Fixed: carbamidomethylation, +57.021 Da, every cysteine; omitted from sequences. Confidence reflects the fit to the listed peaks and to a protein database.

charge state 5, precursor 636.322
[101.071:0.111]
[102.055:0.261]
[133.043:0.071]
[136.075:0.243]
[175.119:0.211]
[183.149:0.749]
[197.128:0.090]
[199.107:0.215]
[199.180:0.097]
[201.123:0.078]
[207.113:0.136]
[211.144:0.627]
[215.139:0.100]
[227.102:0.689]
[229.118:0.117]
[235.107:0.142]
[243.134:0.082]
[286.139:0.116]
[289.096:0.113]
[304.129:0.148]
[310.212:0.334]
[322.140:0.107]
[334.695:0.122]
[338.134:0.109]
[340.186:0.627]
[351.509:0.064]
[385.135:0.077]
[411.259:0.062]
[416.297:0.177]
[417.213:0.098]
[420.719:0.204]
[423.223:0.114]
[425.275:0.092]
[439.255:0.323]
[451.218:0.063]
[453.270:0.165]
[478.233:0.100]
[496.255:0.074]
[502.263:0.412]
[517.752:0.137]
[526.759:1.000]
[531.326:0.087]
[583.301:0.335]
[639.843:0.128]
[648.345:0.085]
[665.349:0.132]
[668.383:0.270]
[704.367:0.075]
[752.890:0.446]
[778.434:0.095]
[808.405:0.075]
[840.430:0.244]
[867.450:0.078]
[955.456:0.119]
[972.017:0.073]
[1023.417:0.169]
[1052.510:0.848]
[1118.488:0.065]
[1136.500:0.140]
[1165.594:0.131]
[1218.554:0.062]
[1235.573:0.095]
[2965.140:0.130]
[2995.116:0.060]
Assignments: imm. Q 101.071, imm. E 102.055, imm. C(cam) 133.043, imm. Y 136.075, y(1) 175.119, int(PI-CO) 183.149, int(VP) 197.128, int(EP-CO) 199.107, int(SI) 201.123, a(2) 207.113, int(PI) 211.144, int(EI-CO) 215.139, int(EP) 227.102, int(VE) 229.118, b(2) 235.107, int(EI) 243.134, int(N[+0.9840]GI) 286.139, int(CQ) 289.096, b(3)-H2O 304.129, int(IVP) 310.212, b(3) 322.140, y(5)²⁺ 334.695, int(PEI) 340.186, y(9)³⁺ 351.509, int(PDGD) 385.135, y(3) 416.297, b(4)-H2O 417.213, y(7)²⁺ 420.719, int(PIVE) 439.255, int(PEIL) 453.270, y(8)²⁺ 478.233, y(13)³⁺ 502.263, y(9)-H2O²⁺ 517.752, y(9)²⁺ 526.759, y(4) 531.326, y(10)²⁺ 583.301, y(11)²⁺ 639.843, y(17)³⁺ 648.345, int(PIVEPE) 665.349, y(5) 668.383, y(12)²⁺ 704.367, y(13)²⁺ 752.890, y(14)-H2O²⁺ 808.405, y(7) 840.430, y(8) 955.456, y(17)²⁺ 972.017, b(9) 1023.417, y(9) 1052.510, b(10)-H2O 1118.488, b(10) 1136.500, y(10) 1165.594, b(11)-NH3 1218.554, b(11) 1235.573
Putative peptide: YASICQQN[+0.9840]GIVPIVEPEILPDGDHDLKR (likely); or YASICQQ[+0.9840]NGIVPIVEPEILPDGDHDLKR (long shot); or YASICQ[+0.9840]QNGIVPIVEPEILPDGDHDLKR (long shot)
Same sequence; the site is what is uncertain.
Measured neutral mass: 3176.574 Da

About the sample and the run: organism=Homo sapiens. Conditions of this sample: run type: fraction series; strain: HCCLM3; material: cells; health: hepatocellular carcinoma; method: Q Exactive, data-dependent LC-MS/MS. Fragmentation type: HCD.